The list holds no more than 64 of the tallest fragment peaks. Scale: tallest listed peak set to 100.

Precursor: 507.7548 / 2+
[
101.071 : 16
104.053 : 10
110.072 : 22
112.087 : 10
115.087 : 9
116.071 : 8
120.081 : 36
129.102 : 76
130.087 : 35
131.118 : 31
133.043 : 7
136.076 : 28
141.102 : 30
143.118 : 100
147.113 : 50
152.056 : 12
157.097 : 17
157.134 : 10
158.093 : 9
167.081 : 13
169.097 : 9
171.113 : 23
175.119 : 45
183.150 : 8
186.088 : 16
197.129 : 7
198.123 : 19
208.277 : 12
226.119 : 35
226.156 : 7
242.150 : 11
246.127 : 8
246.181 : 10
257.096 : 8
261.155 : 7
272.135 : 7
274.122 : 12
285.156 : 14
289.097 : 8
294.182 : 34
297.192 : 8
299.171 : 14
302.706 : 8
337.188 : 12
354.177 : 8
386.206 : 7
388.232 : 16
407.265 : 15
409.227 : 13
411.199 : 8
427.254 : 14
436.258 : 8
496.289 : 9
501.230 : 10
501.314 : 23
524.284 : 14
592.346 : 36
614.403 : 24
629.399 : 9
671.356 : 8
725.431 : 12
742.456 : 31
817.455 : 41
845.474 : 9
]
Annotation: 147.113 = y1; 294.182 = y2; 407.265 = y3; 592.346 = y5; 157.097 = b2; 130.087 = y1-NH3; 817.455 = y8-H3PO4; 226.119 = b3-H3PO4; 129.102 = a2; 285.156 = int. VGQ; 299.171 = int. GQL; 101.071 = Q immonium; 120.081 = F immonium
Assignment: VGS(ph)VGQLFK - 99%
Mods: phosphorylation on S3
Elemental formula: C43H72N11O15P
Bond coverage: 5 of 8
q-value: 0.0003
From protein: U4/U6 snRNA-associated-splicing factor PRP24 (NCU09048, Q7S1V1)
Residues: 978-986
Species: Neurospora crassa
Residues the ladder does not order: V1-G2, S3-V4, G5-Q6

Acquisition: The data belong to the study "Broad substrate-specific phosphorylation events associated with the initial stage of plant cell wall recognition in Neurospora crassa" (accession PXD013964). The sample material stems from Neurospora crassa. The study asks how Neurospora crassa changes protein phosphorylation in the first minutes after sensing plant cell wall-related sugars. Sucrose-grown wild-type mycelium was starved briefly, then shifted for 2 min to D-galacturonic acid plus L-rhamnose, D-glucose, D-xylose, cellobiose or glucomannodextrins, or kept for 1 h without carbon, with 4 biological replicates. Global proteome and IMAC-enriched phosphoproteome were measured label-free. Protease used: trypsin. What were the spectra measured on? Q Exactive.